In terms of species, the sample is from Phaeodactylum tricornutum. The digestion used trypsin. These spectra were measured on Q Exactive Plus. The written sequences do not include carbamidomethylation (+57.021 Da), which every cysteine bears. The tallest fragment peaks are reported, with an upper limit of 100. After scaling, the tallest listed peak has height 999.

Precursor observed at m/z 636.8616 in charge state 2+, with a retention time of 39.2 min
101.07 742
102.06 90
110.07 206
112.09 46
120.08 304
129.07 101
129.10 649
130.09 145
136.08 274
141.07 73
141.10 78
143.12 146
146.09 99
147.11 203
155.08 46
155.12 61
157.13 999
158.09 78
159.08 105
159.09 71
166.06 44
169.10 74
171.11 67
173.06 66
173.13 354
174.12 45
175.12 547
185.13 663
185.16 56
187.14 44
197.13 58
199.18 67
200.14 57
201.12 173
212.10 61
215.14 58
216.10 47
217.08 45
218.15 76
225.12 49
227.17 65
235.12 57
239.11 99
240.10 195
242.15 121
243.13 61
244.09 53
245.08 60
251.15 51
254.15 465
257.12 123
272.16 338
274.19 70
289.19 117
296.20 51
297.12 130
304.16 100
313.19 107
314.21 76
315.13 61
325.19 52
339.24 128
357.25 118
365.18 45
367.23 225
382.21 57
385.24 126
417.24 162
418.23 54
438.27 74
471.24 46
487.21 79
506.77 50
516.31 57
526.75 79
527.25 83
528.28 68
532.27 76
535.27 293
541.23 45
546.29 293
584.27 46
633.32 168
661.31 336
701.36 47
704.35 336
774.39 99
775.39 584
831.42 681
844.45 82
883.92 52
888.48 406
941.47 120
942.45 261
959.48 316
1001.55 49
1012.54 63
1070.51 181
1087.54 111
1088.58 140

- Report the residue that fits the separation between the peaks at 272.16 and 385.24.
  Observed 113.08, residue mass 113.08, matched to leucine or isoleucine (L/I).

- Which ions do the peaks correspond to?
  {"147.11": "y1 +K", "218.15": "y2 +A", "289.19": "y3 +A", "532.27": "y5 +NE", "633.32": "y6 +T", "704.35": "y7 +A", "775.39": "y8 +A", "888.48": "y9 +L", "1001.55": "y10 +I", "185.13": "b2 +LA", "272.16": "b3 +S", "385.24": "b4 +I", "129.10": "y1-H2O", "130.09": "y1-NH3", "200.14": "y2-H2O", "201.12": "y2-NH3", "254.15": "b3-H2O", "367.23": "b4-H2O", "157.13": "a2", "357.25": "a4", "296.20": "internal-SIL-H2O", "297.12": "internal-NEA-H2O", "314.21": "internal-SIL", "315.13": "internal-NEA", "102.06": "Imm-E"}

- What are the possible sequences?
  LASILAATNEAAK (prob. 0.99)
Probable co-eluting peptide: ALQQGLDELER, charge 2, m/z 636.33; its peaks: y1 175.12, y2 304.16, b3 313.19, y3 417.24, y4 546.29, y5 661.31, y7 831.42, y8 959.48, y9 1087.54